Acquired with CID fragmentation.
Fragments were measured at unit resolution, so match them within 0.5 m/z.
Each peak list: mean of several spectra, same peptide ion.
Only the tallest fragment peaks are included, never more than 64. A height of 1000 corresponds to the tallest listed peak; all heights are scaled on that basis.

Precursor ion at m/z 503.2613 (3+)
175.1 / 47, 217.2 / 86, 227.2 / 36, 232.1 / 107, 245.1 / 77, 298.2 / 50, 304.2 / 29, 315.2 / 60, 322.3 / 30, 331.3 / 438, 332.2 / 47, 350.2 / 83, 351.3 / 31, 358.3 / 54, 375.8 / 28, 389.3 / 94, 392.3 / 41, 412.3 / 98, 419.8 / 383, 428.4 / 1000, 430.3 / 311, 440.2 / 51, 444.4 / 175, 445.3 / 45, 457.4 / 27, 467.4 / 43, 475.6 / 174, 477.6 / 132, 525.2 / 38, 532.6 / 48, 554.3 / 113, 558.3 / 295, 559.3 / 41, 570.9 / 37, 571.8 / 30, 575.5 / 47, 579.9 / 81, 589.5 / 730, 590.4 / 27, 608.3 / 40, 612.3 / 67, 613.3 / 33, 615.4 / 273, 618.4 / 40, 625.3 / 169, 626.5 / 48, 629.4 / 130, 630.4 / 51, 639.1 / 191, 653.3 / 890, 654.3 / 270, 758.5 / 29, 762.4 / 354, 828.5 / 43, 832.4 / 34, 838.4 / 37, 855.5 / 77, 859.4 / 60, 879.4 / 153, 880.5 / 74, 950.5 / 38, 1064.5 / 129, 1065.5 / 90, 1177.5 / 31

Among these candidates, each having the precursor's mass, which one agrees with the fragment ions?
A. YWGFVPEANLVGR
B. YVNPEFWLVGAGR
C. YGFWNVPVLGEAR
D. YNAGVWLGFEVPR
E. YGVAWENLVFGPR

Option A: YWGFVPEANLVGR.

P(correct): 99%
What each peak is: 428.4 = y8++, 653.3 = b5, 589.5 = b10++, 331.3 = y3, 558.3 = y5, 654.3 = b5 isotope, 639.1 = b11++, 444.4 = y4, 475.6 = b8++, 625.3 = a5, 879.4 = b7, 477.6 = y9++, 629.4 = y6, 1064.5 = b9, 554.3 = b4, 232.1 = y2, 1065.5 = b9 isotope, 350.2 = b2, 579.9 = y11++, 855.5 = y8, 880.5 = b7 isotope, 315.2 = y6++, 630.4 = y6 isotope, 440.2 = b7++, 175.1 = y1, 445.3 = y4 isotope, 559.3 = y5 isotope, 950.5 = b8, 1177.5 = b10, 758.5 = y7, 375.8 = b6++